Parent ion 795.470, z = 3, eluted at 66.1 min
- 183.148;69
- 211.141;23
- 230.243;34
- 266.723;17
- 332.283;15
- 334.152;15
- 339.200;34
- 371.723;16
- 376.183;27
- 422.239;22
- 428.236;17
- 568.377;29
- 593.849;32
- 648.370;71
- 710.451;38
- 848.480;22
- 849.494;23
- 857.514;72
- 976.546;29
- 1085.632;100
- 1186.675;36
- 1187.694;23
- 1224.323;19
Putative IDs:
1) KVQLVAAFLDLPLQTVPFTVGK (0.90)
Modifications: none
Elemental formula: C114H186N26O29
Calculated mass: 2383.3879 Da
Share of listed intensity explained: 65%
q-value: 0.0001
Source protein: Putative elongation factor 1-gamma (TGGT1_300140, A0A125YG44)
Species: Toxoplasma gondii
Neutral mass: 2383.388 Da
Order not fixed by the main ion series: K1-V5, L9-D10, P12-L13, T15-V16, P17-K22
Fragment assignments: 211.141: b_2-NH3; 339.200: b_3-NH3; 376.183: int FLD; 568.377: b_5; 593.849: y_11(2+); 648.370: y_6; 710.451: b_7; 848.480: y_8; 857.514: b_8; 976.546: y_9; 1085.632: b_10; 1186.675: y_11

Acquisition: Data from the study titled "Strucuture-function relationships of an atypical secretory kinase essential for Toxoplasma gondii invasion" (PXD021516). The sample was obtained from Toxoplasma gondii GT1. Digested with trypsin. Instrument | Q Exactive Plus.